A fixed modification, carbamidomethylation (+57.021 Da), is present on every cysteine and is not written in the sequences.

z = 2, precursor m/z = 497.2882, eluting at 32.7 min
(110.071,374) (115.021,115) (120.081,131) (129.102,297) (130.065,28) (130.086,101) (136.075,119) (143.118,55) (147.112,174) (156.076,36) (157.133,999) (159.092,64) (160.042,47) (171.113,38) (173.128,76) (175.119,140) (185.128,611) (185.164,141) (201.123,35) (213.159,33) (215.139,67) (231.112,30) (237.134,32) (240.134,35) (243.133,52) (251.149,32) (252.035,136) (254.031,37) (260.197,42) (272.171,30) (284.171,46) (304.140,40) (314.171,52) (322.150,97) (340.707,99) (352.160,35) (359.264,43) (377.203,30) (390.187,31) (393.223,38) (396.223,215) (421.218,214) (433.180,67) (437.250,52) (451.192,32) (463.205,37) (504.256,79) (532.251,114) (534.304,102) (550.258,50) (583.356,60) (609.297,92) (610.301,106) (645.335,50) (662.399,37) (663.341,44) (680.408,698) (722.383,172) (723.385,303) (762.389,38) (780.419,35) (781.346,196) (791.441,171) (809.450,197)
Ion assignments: 147.112 is y1+ +K, 260.197 is y2+ +L, 359.264 is y3+ +V, 583.356 is y5+ +SH, 680.408 is y6+ +P, 340.707 is y6++, 809.450 is y7+ +E, 185.128 is b2+ +AL, 314.171 is b3+ +E, 129.102 is y1-H2O+, 130.086 is y1-NH3+, 662.399 is y6-H2O+, 791.441 is y7-H2O+, 396.223 is y7-H2O++, 157.133 is a2+, 185.164 is int(VL-CO), 213.159 is int(VL), 215.139 is int(LE-CO), 237.134 is int(HV), 243.133 is int(LE), 304.140 is int(PSH-H2O), 322.150 is int(PSH), 421.218 is int(PSHV), 437.250 is int(SHVL), 451.192 is int(EPSH), 534.304 is int(PSHVL), 110.071 is Imm-H
Proposed sequence: ALEPSHVLK (high)
PTMs: none | Chemical formula: C45H76N12O13 | Calculated monoisotopic mass: 992.5655 Da | Cleavage: one end was not made by the enzyme | Order taken from the database: A1-L2, S5-H6

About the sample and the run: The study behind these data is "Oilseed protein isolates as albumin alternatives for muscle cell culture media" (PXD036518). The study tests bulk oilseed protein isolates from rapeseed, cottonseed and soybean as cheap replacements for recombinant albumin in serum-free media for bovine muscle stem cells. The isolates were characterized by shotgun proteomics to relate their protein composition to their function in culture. The sample: organism: Brassica napus; material: rapeseed protein isolate; extract: alkaline extraction, acid precipitation, soluble at pH 7.2, ultrafiltration 3 kDa. The sample was digested using trypsin. Fragmentation was carried out by HCD, with Orbitrap Exploris 480 as the instrument.